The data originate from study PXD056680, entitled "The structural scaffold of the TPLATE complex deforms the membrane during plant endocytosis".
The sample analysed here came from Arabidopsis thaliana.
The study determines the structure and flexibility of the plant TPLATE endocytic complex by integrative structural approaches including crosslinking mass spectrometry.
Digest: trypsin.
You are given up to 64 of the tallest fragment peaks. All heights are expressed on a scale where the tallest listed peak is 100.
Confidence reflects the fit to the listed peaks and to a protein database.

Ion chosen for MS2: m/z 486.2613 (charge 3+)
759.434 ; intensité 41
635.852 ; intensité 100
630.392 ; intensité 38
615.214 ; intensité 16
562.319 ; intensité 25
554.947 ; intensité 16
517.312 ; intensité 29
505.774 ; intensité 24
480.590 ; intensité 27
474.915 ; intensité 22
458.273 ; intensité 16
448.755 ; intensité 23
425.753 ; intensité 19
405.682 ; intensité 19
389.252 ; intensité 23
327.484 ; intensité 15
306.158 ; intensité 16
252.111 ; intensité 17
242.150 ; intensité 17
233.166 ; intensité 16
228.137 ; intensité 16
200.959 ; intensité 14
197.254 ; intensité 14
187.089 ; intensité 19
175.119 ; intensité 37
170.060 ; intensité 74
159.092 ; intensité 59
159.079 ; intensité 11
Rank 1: WFLNHELQTIR (prob. 99%)
Elemental formula: C68H101N19O17
Monoisotopic mass: 1455.7623 Da
Explained intensity: 67%
Residues whose order the peaks leave open: T9-I10
Matched peaks:
759.434 ; intensité 41 y6
635.852 ; intensité 100 y10 2+
630.392 ; intensité 38 y5
615.214 ; intensité 16 n/a
562.319 ; intensité 25 y9 2+
554.947 ; intensité 16 n/a
517.312 ; intensité 29 y4
505.774 ; intensité 24 y8 2+
480.590 ; intensité 27 precursor-NH3 3+
474.915 ; intensité 22 n/a
458.273 ; intensité 16 n/a
448.755 ; intensité 23 y7 2+
425.753 ; intensité 19 n/a
405.682 ; intensité 19 b6-NH3 2+
389.252 ; intensité 23 y3
327.484 ; intensité 15 n/a
306.158 ; intensité 16 a2
252.111 ; intensité 17 int. NH
242.150 ; intensité 17 int. LQ
233.166 ; intensité 16 n/a
228.137 ; intensité 16 int. LN
200.959 ; intensité 14 n/a
197.254 ; intensité 14 n/a
187.089 ; intensité 19 n/a
175.119 ; intensité 37 y1
170.060 ; intensité 74 n/a
159.092 ; intensité 59 imm. W
159.079 ; intensité 11 n/a